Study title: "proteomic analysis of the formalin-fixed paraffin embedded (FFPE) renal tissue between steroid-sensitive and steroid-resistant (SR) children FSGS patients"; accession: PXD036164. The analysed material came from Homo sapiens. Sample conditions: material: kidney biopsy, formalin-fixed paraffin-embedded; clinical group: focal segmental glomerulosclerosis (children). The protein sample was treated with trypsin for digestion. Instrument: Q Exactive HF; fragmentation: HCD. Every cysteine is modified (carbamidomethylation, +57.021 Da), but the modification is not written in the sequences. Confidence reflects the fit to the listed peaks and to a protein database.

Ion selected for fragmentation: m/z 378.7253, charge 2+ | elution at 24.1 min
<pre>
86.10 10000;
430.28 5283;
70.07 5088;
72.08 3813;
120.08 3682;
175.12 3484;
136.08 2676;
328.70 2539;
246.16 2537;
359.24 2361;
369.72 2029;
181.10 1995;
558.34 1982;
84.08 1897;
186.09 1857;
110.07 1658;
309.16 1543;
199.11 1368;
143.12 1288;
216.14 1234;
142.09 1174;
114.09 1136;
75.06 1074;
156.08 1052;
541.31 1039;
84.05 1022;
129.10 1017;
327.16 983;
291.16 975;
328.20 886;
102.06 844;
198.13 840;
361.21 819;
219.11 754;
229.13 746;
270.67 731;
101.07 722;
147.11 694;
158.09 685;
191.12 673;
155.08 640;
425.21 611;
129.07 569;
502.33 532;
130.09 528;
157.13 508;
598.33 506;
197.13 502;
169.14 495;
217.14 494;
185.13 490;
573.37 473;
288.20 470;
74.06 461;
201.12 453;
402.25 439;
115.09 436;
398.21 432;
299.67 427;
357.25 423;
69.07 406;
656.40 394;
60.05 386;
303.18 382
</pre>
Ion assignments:
  175.12 y1 +R
  246.16 y2 +A
  430.28 y4 +LA
  558.34 y5 +Q
  142.09 b1 +(ac)-V
  199.11 b2 +G
  327.16 b3 +Q
  158.09 y1-NH3
  229.13 y2-NH3
  541.31 y5-NH3
  598.33 y6-NH3
  299.67 y6-NH3 2+
  181.10 b2-H2O
  309.16 b3-H2O
  114.09 a1
  369.72 parent-H2O 2+
  157.13 internal-LA-CO
  185.13 internal-LA
  186.09 internal-GQ
  72.08 immonium V
  84.05 immonium Q-NH3
  86.10 immonium L/I
  101.07 immonium Q
Sequence: (ac)-VGQLAAR, fairly high
Modifications: acetylation on the N-terminus | Chemical formula: C32H57N11O10 | Calculated monoisotopic mass: 755.4290 Da | Error: +9.3 ppm | Backbone bonds with an ion: 5 of 6 | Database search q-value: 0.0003 | Measured neutral mass: 755.436 Da | Order not shown by the fragments: L4-A5